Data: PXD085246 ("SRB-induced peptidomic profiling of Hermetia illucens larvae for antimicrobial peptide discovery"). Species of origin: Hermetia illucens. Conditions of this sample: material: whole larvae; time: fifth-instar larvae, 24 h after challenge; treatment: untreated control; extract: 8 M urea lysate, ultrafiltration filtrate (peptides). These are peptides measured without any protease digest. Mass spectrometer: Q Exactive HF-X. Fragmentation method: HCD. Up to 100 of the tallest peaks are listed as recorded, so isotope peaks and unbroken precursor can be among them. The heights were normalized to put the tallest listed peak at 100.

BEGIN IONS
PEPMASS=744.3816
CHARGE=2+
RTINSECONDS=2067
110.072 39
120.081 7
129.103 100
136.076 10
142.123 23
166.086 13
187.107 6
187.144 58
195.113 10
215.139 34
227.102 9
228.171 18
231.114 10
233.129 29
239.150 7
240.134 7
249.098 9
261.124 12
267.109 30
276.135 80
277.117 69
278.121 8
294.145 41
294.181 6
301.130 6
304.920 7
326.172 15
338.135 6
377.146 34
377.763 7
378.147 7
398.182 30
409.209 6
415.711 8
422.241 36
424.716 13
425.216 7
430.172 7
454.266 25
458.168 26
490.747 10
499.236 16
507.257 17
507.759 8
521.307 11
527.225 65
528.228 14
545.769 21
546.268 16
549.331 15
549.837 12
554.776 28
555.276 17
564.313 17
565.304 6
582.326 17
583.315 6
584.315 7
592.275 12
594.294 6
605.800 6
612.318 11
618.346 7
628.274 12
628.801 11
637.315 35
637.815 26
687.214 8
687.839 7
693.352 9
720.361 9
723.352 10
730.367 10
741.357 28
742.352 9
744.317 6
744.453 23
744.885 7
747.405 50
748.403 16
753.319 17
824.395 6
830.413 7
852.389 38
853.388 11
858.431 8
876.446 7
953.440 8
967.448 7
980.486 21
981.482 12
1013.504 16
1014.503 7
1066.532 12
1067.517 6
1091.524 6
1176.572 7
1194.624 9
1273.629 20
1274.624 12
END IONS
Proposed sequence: ITPYHEPEVKQF (0.99)
Modifications: none | Formula: C70H102N16O20 | Theoretical neutral mass: 1486.7456 Da | Precursor error: +2.0 ppm | Intensity explained: 53% | Protein match: Uncharacterized protein (HERILL_LOCUS7955, A0A7R8UQI8) | Organism: Hermetia illucens | Measured neutral mass: 1486.749 Da | Stretches of unproven order: P7-E8
Explained peaks:
* 276.135 = y2-H2O
* 277.117 = y2-NH3
* 527.225 = PYHE internal
* 187.144 = a2
* 747.405 = y6
* 294.145 = y2
* 110.072 = H immonium
* 422.241 = y3
* 637.315 = y10^2+
* 215.139 = b2
* 398.182 = PYH internal
* 741.357 = b6
* 637.815 = y10^2+ 13C
* 454.266 = PEVK internal
* 1273.629 = y10
* 582.326 = PEVKQ internal
* 753.319 = PYHEPE internal
* 507.257 = y8^2+
* 1013.504 = y8
* 748.403 = y6 13C
* 326.172 = PEV internal
* 528.228 = PYHE internal 13C
* 166.086 = y1
* 1066.532 = b9
* 1274.624 = y10 13C
* 612.318 = b5
* 628.801 = y10-NH3^2+
* 521.307 = y4
* 723.352 = b6-H2O
* 136.076 = Y immonium
* 1194.624 = b10
* 858.431 = y7-H2O
* 507.759 = y8^2+ 13C
* 278.121 = y2-NH3 13C
* 687.839 = y11^2+
* 967.448 = b8
* 430.172 = YHE internal
* 1014.503 = y8 13C
* 1176.572 = y9
* 876.446 = y7
* 120.081 = F immonium
* 294.181 = b3-H2O